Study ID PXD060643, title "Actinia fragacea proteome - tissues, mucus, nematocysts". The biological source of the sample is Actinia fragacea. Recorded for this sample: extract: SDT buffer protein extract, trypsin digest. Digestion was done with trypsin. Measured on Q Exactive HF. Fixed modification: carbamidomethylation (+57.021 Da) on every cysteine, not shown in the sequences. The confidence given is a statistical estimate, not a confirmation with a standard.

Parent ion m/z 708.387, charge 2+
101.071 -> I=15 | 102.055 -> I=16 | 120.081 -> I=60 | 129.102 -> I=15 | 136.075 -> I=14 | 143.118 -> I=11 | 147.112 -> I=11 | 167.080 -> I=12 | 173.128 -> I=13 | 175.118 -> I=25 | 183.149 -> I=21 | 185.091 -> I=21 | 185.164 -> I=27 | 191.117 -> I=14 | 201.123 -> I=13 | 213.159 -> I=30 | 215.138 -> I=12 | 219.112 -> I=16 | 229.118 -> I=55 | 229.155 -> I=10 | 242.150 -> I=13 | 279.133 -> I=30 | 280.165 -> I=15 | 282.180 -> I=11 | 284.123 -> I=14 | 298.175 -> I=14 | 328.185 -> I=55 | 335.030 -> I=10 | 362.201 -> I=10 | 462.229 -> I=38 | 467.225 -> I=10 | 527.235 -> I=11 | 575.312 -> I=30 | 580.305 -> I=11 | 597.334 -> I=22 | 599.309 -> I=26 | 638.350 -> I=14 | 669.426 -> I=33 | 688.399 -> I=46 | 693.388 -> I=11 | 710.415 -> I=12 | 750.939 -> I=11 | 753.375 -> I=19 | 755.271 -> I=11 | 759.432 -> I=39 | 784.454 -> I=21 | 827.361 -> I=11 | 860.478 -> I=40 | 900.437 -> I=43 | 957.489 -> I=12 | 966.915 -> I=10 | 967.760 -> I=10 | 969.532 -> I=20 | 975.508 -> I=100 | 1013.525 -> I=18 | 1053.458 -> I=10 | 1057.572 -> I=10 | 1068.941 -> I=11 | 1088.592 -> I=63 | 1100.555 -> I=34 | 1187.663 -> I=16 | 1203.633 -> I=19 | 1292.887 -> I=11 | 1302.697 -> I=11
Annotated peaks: y1 (175.118), y4 (462.229), y5 (575.312), y6 (688.399), y7 (759.432), y8 (860.478), y9 (975.508), y10 (1088.592), y11 (1187.663), y12 (1302.697), b2 (229.118), b3 (328.185), y9-H2O (957.489), a2 (201.123), imm(E) (102.055)
Possible peptides:
- LDVLDTALLSAER | highly likely
Modifications: none
Theoretical neutral mass: 1414.7668 Da
Cleavages seen: 10 of 12
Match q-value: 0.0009
Observed mass: 1414.759 Da
Termini: one end was not made by the enzyme